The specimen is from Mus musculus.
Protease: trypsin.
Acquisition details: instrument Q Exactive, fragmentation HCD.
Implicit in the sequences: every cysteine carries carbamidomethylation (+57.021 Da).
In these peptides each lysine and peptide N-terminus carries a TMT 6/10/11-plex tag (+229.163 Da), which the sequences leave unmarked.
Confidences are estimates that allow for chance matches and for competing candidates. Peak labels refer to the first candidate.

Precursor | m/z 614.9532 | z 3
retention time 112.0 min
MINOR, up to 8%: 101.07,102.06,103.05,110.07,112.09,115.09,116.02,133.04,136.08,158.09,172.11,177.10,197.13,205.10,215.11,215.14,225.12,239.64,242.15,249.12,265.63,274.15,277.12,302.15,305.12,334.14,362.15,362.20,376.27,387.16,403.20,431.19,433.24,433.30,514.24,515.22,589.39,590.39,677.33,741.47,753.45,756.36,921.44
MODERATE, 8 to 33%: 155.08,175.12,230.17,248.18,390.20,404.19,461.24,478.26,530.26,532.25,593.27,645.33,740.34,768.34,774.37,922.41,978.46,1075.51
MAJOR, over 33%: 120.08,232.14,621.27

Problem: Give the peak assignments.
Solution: {"y1": 175.12, "y2": 232.14, "y4": 404.19, "y5": 532.25, "y6": 645.33, "y7": 774.37, "y8": 921.44, "y9": 978.46, "y10": 1075.51, "b1": 390.20, "b2": 461.24, "b3": 621.27, "b4": 768.34, "b6": 922.41, "y1-17": 158.09, "y2-17": 215.11, "y4-17": 387.16, "y5-18": 514.24, "y5-17": 515.22, "y7-18": 756.36, "a1": 362.20, "a2": 433.24, "a3": 593.27, "a4": 740.34, "internal-PG": 155.08, "internal-GF-28": 177.10, "internal-GF": 205.10, "internal-LQ": 242.15, "internal-FE-28": 249.12, "internal-FE": 277.12, "internal-FPG": 302.15, "internal-GFE": 334.14, "internal-PGFE": 431.19, "immonium Q": 101.07, "immonium E": 102.06, "immonium R-17": 112.09, "immonium F": 120.08, "immonium C(cam)": 133.04, "cleaved tag": 230.17}

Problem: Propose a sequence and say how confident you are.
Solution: CACFPGFELQGDGR, 0.99

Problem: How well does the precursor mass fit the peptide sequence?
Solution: That is an error of -0.8 ppm, since the calculated m/z is 614.9537.

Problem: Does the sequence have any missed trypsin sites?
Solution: Zero.